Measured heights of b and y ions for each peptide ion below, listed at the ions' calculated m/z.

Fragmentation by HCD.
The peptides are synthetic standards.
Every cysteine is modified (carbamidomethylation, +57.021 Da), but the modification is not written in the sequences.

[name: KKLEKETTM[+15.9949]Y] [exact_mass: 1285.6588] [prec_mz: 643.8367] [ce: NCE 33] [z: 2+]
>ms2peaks
182.081 | 14 (y1); 257.197 | 43 (b2); 329.117 | 65 (y2); 370.281 | 9 (b3); 430.164 | 18 (y3); 499.324 | 16 (b4); 553.300 | 37 (b9++); 579.789 | 22 (y9++); 627.419 | 14 (b5); 756.461 | 13 (b6)
788.349 | 25 (y6); 857.509 | 18 (b7); 917.392 | 31 (y7); 958.557 | 43 (b8); 1030.476 | 100 (y8); 1158.571 | 28 (y9)

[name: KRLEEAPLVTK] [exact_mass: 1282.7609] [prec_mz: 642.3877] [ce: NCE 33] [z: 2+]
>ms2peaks
147.113 | 55 (y1); 248.160 | 100 (y2); 285.203 | 5 (b2); 347.229 | 22 (y3); 364.208 | 10 (b6++); 412.735 | 79 (b7++); 469.277 | 52 (b8++); 518.811 | 19 (b9++); 527.330 | 9 (b4); 557.366 | 12 (y5)
569.335 | 4 (b10++); 628.403 | 7 (y6); 656.373 | 19 (b5); 727.410 | 54 (b6); 757.445 | 4 (y7); 937.547 | 97 (b8); 999.572 | 4 (y9); 1036.615 | 66 (b9); 1137.663 | 11 (b10)

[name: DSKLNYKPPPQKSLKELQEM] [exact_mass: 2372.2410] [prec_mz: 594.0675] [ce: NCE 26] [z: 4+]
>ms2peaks
150.058 | 85 (y1); 203.066 | 7 (b2); 279.101 | 16 (y2); 425.227 | 10 (b7++); 444.239 | 9 (y11+++); 444.245 | 9 (b4); 495.268 | 6 (b13+++); 508.941 | 19 (y13+++); 522.280 | 7 (b9++); 532.963 | 12 (b14+++)
553.300 | 9 (y9++); 558.288 | 10 (b5); 570.806 | 17 (b10++); 634.835 | 13 (b11++); 656.370 | 22 (b17+++); 699.056 | 69 (b18+++); 714.382 | 17 (y12++); 721.352 | 18 (b6); 724.401 | 8 (y18+++); 742.071 | 80 (b19+++)
742.399 | 100 (b13++); 762.908 | 66 (y13++); 849.446 | 14 (b7); 977.497 | 9 (y8)

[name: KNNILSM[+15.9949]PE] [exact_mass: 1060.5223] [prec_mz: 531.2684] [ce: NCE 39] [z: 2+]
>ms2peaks
148.060 | 9 (y1); 243.145 | 2 (b2); 245.113 | 100 (y2); 357.188 | 4 (b3); 392.149 | 2 (y3); 470.272 | 9 (b4); 583.356 | 4 (b5); 670.388 | 2 (b6); 817.424 | 2 (b7)

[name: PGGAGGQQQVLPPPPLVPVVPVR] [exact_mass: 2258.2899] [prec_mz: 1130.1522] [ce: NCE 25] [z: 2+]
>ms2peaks
175.119 | 3 (y1); 371.240 | 6 (y3); 470.309 | 2 (y4); 525.242 | 5 (b7); 653.300 | 5 (b8); 666.430 | 23 (y6); 781.359 | 6 (b9); 880.427 | 21 (b10); 993.511 | 82 (b11); 1072.688 | 3 (y10)
1090.564 | 8 (b12); 1169.740 | 8 (y11); 1187.617 | 3 (b13); 1266.793 | 100 (y12); 1379.877 | 14 (y13); 1478.946 | 4 (y14); 1593.875 | 7 (b17); 1607.004 | 2 (y15)

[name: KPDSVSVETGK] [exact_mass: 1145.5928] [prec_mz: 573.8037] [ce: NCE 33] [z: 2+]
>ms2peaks
147.113 | 20 (y1); 204.134 | 31 (y2); 226.155 | 19 (b2); 305.182 | 46 (y3); 341.182 | 7 (b3); 428.214 | 3 (b4); 434.225 | 22 (y4); 500.751 | 7 (b10++); 509.756 | 31 (y10++); 527.282 | 8 (b5)
533.293 | 10 (y5); 614.314 | 7 (b6); 620.325 | 34 (y6); 713.383 | 13 (b7); 719.393 | 11 (y7); 806.425 | 35 (y8); 842.425 | 17 (b8); 921.452 | 46 (y9); 943.473 | 8 (b9); 1000.495 | 19 (b10)
1018.505 | 100 (y10)

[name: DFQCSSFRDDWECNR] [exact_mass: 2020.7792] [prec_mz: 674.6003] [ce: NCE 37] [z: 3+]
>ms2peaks
175.119 | 32 (y1); 263.103 | 29 (b2); 289.162 | 10 (y2); 391.161 | 8 (b3); 449.193 | 36 (y3); 575.738 | 7 (y8++); 578.235 | 23 (y4); 649.273 | 18 (y9++); 692.789 | 29 (y10++); 736.305 | 88 (y11++)
764.314 | 79 (y5); 816.320 | 100 (y12++); 872.324 | 47 (b7); 879.341 | 24 (y6); 880.349 | 66 (y13++); 994.368 | 20 (y7); 1258.479 | 3 (b10)

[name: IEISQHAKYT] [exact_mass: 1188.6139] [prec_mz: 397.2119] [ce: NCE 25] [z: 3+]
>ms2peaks
120.066 | 15 (y1); 243.134 | 47 (b2); 283.129 | 25 (y2); 310.164 | 5 (y5++); 354.687 | 1 (b6++); 356.218 | 1 (b3); 374.193 | 4 (y6++); 411.224 | 9 (y3); 417.709 | 41 (y7++); 443.250 | 3 (b4)
454.253 | 1 (b8++); 474.251 | 100 (y8++); 482.261 | 13 (y4); 535.785 | 1 (b9++); 538.772 | 65 (y9++); 619.320 | 15 (y5); 708.367 | 1 (b6); 747.378 | 3 (y6); 834.410 | 18 (y7); 947.495 | 1 (y8)

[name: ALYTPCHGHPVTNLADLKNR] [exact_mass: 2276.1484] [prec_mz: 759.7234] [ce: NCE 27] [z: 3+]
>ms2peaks
175.119 | 11 (y1); 185.128 | 14 (b2); 348.192 | 10 (b3); 449.239 | 11 (b4); 519.235 | 6 (b9++); 530.341 | 11 (y4); 620.854 | 12 (y11++); 645.368 | 6 (y5); 716.405 | 13 (y6); 786.424 | 11 (y14++)
914.965 | 100 (y16++); 943.532 | 7 (y8); 965.489 | 22 (y17++); 1037.462 | 11 (b9); 1044.580 | 15 (y9); 1047.021 | 35 (y18++); 1240.701 | 18 (y11)